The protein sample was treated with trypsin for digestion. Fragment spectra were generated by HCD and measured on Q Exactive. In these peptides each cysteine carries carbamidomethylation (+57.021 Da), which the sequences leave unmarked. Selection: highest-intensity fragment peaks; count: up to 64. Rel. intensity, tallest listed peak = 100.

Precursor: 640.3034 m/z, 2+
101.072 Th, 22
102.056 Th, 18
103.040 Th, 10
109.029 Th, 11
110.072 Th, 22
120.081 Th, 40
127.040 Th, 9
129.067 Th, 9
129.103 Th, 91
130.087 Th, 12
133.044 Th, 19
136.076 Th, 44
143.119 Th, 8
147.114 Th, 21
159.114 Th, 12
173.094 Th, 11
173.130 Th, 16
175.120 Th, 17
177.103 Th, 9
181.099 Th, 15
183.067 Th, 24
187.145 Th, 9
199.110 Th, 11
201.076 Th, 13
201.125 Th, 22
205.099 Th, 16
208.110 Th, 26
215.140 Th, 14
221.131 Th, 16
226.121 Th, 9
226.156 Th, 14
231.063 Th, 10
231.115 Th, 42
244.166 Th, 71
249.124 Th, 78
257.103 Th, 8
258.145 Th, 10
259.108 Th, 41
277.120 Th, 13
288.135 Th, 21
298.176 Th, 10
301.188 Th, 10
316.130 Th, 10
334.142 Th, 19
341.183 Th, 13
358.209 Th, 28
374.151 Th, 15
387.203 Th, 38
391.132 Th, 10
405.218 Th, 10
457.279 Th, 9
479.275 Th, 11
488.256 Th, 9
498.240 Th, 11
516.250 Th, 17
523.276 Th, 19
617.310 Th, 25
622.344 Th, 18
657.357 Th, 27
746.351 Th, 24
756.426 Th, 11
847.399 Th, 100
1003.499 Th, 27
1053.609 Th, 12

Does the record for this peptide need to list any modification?
Negative.

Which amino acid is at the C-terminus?
Lysine [K].

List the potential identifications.
EFGVTECVNPK
Confidence in the match: secure
Other possibilities: none found

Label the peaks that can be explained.
* 102.056 = a1
* 120.081 = imm(F)
* 129.103 = y1-H2O
* 130.087 = y1-NH3
* 133.044 = imm(C(cam))
* 147.114 = y1
* 173.130 = int. VT-CO
* 177.103 = int. FG-CO
* 201.125 = int. VT
* 205.099 = int. FG
* 226.156 = y2-H2O
* 244.166 = y2
* 249.124 = a2
* 258.145 = int. GVT
* 259.108 = b2-H2O
* 277.120 = b2
* 316.130 = b3-H2O
* 334.142 = b3
* 341.183 = y3-NH3
* 358.209 = y3
* 374.151 = int. CVN
* 391.132 = int. TEC
* 405.218 = int. FGVT
* 457.279 = y4
* 516.250 = b5-H2O
* 617.310 = y5
* 746.351 = y6
* 847.399 = y7
* 1003.499 = y9

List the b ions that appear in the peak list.
b2 and b3.

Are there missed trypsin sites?
None were missed.

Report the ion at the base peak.
The peak at m/z 847.399 belongs to y7, i.e. the last 7 residues (TECVNPK), charge 1+.

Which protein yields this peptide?
Alcohol dehydrogenase class-P (ADH1, P06525, Arabidopsis thaliana), residues 237 to 247; it is shared, with other genes numbering 3.